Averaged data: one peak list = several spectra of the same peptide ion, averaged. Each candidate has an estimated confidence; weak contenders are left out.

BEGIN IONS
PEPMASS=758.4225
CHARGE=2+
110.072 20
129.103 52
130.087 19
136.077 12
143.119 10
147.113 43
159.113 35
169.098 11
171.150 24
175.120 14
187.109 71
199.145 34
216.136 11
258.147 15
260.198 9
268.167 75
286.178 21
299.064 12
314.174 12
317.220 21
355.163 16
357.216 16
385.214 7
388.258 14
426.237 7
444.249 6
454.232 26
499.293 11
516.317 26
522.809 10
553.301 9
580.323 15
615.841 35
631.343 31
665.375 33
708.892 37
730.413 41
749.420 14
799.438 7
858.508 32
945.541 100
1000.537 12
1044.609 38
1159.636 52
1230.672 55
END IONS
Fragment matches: 147.11 y1 | 260.20 y2 | 317.22 y3 | 388.26 y4 | 516.32 y5 | 631.34 y6 | 730.41 y7 | 858.51 y8 | 945.54 y9 | 1044.61 y10 | 522.81 y10^2+ | 1159.64 y11 | 580.32 y11^2+ | 1230.67 y12 | 615.84 y12^2+ | 665.38 y13^2+ | 708.89 y14^2+ | 187.11 b2 | 286.18 b3 | 357.22 b4 | 1000.54 b10 | 129.10 y1-18 | 130.09 y1-17 | 499.29 y5-17 | 169.10 b2-18 | 268.17 b3-18 | 454.23 b5-18 | 553.30 b6-18 | 385.21 b8-17^2+ | 159.11 a2 | 749.42 prec-18^2+ | 216.14 int(SK) | 258.15 int(SVA)
Putative IDs:
- VSVADVSKVDQAGLK - 0.99
Mods: none
Molecular formula: C65H114N18O23
Theoretical neutral mass: 1514.8304 Da
From protein: PTS system glucose-specific EIICB component (ptsG, P69786)
Position in protein: 427-441
Species: Escherichia coli

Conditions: organism=Escherichia coli. Fragment ions were generated by HCD.